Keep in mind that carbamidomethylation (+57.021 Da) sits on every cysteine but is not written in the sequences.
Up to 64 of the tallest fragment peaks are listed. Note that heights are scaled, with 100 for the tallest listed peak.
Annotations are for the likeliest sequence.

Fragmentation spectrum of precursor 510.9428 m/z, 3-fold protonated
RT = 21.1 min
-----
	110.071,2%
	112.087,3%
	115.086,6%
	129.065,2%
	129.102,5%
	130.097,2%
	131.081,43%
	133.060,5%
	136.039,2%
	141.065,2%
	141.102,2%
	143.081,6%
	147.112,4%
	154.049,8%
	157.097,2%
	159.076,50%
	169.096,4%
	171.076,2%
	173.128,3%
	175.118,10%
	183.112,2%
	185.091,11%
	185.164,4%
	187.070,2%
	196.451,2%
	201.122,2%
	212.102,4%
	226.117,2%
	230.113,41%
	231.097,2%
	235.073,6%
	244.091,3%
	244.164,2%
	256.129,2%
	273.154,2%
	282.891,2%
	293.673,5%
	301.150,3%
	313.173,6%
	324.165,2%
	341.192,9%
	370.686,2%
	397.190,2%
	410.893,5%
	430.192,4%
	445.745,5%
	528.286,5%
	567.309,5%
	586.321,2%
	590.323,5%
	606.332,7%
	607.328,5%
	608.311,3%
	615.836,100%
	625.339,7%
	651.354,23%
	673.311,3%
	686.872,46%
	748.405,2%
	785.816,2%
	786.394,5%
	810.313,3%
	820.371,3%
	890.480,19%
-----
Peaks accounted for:
y1 175.118
y4 528.286
y5 625.339
y5^2 313.173
y8 890.480
y8^2 445.745
y10^2 567.309
y11^2 615.836
y12^2 651.354
y13^2 686.872
b2 159.076
b3 230.113
b4 301.150
y5-NH3 608.311
y11-NH3^2 607.328
b2-H2O 141.065
b3-H2O 212.102
a2 131.081
a4 273.154
internal AA-CO 115.086
internal AP-CO 141.102
internal AA 143.081
internal PS-CO 157.097
internal AP 169.096
internal PS 185.091
internal PQ 226.117
internal APS 256.129
internal PSR 341.192
internal PSRPPA 606.332
immonium R-NH3 112.087
Top candidate: SAAAPSRPPAPPQQR - 0.99
Mods: none | Formula: C65H107N23O20 | Backbone bonds with an ion: 8 of 14 | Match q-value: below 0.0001 | Protein match: SH3 domain-containing YSC84-like protein 1 (sh3yl1, A0A671UBM9) | Observed mass: 1529.807 Da | Order not shown by the fragments: S1-A2, S6-R7, P8-A10, P12-Q14

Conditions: Sample from Sparus aurata. The sample: material: skin mucus; treatment: hypoxia. Protease: trypsin. Mass spectrometer used: Q Exactive.